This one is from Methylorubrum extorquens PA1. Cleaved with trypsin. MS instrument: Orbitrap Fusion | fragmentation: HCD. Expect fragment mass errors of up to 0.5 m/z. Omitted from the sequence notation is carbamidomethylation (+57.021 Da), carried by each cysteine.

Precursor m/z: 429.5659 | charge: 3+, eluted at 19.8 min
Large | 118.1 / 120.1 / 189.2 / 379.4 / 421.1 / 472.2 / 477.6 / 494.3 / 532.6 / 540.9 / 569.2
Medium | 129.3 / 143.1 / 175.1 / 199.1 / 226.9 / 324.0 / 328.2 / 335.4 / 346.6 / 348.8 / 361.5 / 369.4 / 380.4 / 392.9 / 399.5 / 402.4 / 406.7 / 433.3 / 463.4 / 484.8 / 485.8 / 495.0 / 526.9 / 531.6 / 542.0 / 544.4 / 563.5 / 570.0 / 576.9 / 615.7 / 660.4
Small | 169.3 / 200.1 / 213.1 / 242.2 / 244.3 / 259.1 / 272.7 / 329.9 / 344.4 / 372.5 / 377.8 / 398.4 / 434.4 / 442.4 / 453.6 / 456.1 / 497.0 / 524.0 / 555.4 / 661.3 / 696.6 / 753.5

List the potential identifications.
RSGKDAAGNLQAV (prob. 90%)

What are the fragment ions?
118.1 = y1, 129.3 = a1, 189.2 = y2, 244.3 = b2, 272.7 = b5²⁺, 372.5 = b8²⁺, 540.9 = b11-H2O²⁺, 544.4 = y5 or b5

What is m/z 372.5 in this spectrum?
m/z 372.5 is identified as b8²⁺, representing the first 8 residues (RSGKDAAG), charge 2+.